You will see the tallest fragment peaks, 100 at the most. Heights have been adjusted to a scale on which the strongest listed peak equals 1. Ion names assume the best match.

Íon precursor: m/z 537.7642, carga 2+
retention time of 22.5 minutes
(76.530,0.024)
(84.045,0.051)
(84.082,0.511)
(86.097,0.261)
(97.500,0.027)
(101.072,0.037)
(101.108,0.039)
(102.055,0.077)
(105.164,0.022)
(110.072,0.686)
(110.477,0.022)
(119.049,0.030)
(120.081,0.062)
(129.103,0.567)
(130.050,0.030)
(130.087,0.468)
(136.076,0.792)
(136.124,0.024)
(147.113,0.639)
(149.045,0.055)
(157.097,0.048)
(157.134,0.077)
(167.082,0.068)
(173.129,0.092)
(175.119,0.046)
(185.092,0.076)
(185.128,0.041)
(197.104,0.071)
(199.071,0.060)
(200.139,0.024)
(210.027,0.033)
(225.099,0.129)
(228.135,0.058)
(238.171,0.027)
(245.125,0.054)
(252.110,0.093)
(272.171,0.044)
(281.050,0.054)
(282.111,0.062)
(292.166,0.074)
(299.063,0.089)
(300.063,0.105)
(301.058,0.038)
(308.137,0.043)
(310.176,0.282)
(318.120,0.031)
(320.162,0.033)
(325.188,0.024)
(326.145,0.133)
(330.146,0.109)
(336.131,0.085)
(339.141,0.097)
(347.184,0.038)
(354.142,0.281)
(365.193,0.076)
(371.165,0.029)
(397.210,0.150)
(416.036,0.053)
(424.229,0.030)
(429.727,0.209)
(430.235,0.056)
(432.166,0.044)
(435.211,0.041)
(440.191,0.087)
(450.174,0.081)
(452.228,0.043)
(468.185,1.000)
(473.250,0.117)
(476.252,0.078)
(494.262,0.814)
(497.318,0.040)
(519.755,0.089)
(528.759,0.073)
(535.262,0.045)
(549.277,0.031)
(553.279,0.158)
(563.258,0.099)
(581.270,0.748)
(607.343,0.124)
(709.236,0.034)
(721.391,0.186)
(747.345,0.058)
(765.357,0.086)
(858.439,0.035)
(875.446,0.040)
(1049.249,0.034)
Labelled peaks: 147.113 = y1, 310.176 = y2, 397.210 = y3, 494.262 = y4, 607.343 = y5, 721.391 = y6, 858.439 = y7, 429.727 = y7^2+, 473.250 = y8^2+, 130.050 = b1, 354.142 = b3, 468.185 = b4, 581.270 = b5, 765.357 = b7, 129.103 = y1-H2O, 130.087 = y1-NH3, 292.166 = y2-H2O, 476.252 = y4-H2O, 199.071 = b2-H2O, 336.131 = b3-H2O, 450.174 = b4-H2O, 563.258 = b5-H2O, 747.345 = b7-H2O, 102.055 = a1, 326.145 = a3, 440.191 = a4, 528.759 = parent-H2O^2+, 157.097 = int(PS-CO), 167.082 = int(PS-H2O), 185.092 = int(PS), 197.104 = int(SH-CO), 200.139 = int(NI-CO), 225.099 = int(SH), 228.135 = int(NI), 252.110 = int(HN), 325.188 = int(NIP), 339.141 = int(SHN), 365.193 = int(HNI), 452.228 = int(SHNI), 84.082 = Imm-K-NH3, 86.097 = Imm-L/I, 101.108 = Imm-K, 110.072 = Imm-H, 136.076 = Imm-Y
Proposed sequence: [+42.0106]-SSHNIPSYK - very high, 99%
PTMs: acetylation on the N-terminus
Chemical formula: C47H71N13O16
Explained intensity: 82%
Bonds covered: 8 of 8
Protein: NADP-dependent oxidoreductase domain-containing protein (FUG_LOCUS356229, A0A4E9E2L3)
Protein positions: 2-10
Taxon: Gibberella zeae
Neutral mass: 1073.514 Da
Residues the ladder does not order: none

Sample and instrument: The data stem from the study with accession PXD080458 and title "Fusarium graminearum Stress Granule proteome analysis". This sample is of Fusarium graminearum origin. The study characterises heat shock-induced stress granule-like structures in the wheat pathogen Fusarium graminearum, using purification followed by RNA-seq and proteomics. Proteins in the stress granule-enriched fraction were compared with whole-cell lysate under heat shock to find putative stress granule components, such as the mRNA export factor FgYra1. Recorded for this sample: extract: stress granule-enriched fraction. Digestion was done with trypsin. MS used: Q Exactive.